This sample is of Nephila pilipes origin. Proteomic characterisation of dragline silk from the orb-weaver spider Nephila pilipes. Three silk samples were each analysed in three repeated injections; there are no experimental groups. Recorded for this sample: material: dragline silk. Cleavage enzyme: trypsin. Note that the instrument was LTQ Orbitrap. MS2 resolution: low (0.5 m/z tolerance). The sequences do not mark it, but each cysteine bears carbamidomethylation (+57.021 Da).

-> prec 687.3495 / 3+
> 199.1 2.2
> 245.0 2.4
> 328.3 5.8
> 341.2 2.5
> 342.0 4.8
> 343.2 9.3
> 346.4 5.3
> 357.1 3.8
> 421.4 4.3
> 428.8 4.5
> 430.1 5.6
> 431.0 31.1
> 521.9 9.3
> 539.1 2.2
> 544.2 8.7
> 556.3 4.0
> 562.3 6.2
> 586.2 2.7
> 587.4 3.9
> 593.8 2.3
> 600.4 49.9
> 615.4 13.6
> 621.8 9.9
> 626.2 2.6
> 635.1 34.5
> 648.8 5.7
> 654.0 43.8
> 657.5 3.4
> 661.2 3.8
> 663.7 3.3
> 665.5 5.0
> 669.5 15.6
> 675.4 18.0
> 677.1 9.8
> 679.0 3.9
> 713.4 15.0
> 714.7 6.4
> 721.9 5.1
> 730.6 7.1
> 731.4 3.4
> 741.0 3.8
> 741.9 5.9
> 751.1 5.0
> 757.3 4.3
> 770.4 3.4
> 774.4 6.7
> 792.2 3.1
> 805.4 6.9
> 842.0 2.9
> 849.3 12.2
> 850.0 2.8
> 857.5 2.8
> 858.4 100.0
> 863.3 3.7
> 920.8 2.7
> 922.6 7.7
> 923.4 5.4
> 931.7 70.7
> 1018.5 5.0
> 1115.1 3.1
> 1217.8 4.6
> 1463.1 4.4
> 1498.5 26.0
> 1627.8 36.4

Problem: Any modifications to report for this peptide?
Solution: No reportable modification.

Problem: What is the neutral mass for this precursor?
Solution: In daltons, 2059.027, from (m/z − 1.00728) × 3.

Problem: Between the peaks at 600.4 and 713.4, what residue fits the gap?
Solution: A gap of 113.0 fits leucine or isoleucine (L/I), residue mass 113.1.

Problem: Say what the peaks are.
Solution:
ion	m/z
y5+	600.4
y6+	713.4
y7++	421.4
y9++	521.9
y10++	586.2
y11++	635.1
y14+	1627.8
y15++	858.4
y16++	931.7
y16+++	621.8
y17+++	654.0
b2+	199.1
b5+	562.3
b7+	792.2
b9+	1018.5
y13-H2O++	741.0
y16-H2O++	922.6
y16-H2O+++	615.4
b3-H2O+	328.3
b5-H2O+	544.2
b7-H2O+	774.4
b13-H2O++	721.9
b14-H2O++	770.4
y15-H2O++ or y15-NH3++	849.3

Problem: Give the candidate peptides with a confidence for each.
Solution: TPFSEETPENSKLPQTVR
P(correct): 0.99

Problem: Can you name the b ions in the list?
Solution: b2, b5, b7 and b9.